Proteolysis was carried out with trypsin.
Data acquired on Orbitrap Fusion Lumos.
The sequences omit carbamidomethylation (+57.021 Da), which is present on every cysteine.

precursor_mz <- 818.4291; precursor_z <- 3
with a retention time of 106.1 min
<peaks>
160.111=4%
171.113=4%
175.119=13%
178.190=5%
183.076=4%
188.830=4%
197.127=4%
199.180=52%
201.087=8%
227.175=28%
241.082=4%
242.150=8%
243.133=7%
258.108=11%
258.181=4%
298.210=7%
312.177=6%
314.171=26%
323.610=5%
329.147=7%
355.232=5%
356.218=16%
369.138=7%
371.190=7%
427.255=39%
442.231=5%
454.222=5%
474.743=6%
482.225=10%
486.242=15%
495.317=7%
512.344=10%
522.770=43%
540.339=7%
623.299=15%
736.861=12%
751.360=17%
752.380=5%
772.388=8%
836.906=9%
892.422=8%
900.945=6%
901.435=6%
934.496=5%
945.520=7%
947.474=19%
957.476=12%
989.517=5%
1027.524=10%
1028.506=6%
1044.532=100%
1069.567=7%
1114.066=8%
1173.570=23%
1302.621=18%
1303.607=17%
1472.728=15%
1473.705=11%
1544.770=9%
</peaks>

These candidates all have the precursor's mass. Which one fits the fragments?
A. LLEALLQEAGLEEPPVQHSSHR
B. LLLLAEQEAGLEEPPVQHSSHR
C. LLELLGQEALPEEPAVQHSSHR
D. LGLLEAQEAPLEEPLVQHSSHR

LLEALLQEAGLEEPPVQHSSHR (A). The number of matched b and y ions is 20 for A, 17 for B, 8 for C and 6 for D.

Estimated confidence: 99%
Peak assignments: y1 (175.12) | y2 (312.18) | y4 (486.24) | y5 (623.30) | y6 (751.36) | y8 (947.47) | y9 (1044.53) | y9²⁺ (522.77) | y10 (1173.57) | y11 (1302.62) | y13 (1472.73) | y13²⁺ (736.86) | y14²⁺ (772.39) | y15²⁺ (836.91) | y17²⁺ (957.48) | y20²⁺ (1114.07) | b2 (227.18) | b3 (356.22) | b4 (427.26) | b5 (540.34) | y16-NH3²⁺ (892.42) | a2 (199.18) | a5 (512.34) | internal GL (171.11) | internal EA-H2O (183.08) | internal PV (197.13) | internal EA (201.09) | internal LQ (242.15) | internal LE (243.13) | internal QE (258.11) | internal ALL (298.21) | internal LEA (314.17) | internal QEA (329.15) | internal LLQ (355.23) | internal LQE (371.19) | internal LQEA (442.23)